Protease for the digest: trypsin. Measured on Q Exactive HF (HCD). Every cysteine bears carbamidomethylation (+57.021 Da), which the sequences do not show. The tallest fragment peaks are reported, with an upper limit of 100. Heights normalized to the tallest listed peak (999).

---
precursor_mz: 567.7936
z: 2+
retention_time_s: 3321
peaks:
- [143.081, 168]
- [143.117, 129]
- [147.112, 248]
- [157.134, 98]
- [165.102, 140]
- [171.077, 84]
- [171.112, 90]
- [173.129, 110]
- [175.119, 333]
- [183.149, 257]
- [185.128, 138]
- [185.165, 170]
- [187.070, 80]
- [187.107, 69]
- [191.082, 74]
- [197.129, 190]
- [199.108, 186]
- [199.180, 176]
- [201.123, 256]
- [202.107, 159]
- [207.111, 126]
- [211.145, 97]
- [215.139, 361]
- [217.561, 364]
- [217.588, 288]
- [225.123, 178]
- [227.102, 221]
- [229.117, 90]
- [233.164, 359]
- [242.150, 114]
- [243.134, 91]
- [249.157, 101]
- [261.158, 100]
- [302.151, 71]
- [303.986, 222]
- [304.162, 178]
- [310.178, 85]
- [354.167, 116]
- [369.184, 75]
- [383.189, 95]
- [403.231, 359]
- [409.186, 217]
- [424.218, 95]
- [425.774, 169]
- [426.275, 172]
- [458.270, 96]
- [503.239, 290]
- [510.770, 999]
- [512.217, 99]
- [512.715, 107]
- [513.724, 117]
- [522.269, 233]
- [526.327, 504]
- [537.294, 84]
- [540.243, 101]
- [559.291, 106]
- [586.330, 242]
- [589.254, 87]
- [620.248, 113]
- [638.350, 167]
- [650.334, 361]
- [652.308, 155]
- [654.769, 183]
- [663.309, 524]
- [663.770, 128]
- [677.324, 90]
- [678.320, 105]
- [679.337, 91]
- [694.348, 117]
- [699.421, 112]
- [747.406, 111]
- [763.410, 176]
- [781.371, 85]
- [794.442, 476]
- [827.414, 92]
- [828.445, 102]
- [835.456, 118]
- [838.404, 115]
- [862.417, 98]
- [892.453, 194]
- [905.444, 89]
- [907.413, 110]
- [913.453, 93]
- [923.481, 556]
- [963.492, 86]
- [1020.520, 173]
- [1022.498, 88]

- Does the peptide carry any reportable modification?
  Affirmative: oxidation on M8.

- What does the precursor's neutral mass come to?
  The calculation (m/z − 1.00728) × 2 returns 1133.573 Da.

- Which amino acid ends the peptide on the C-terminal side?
  R = arginine.

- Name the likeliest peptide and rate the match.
  ELEIQISM(+15.99)R
Chance of being right: 0.99

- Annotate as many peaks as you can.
  y1 at 175.119, a2 at 215.139, b2-H2O at 225.123, b2 at 243.134, b3-H2O at 354.167, y3 at 409.186, y4-CH4SO at 458.270, y4 at 522.269, y5-CH4SO at 586.330, y5 at 650.334, y6 at 763.410, y7 at 892.453
Probable second peptide in the scan: LPEGVTINYK/2 at m/z 567.31, with y1 at 147.112, b2 at 211.145, y2 at 310.178, y3 at 424.218, y5 at 638.350, y7 at 794.442, y8 at 923.481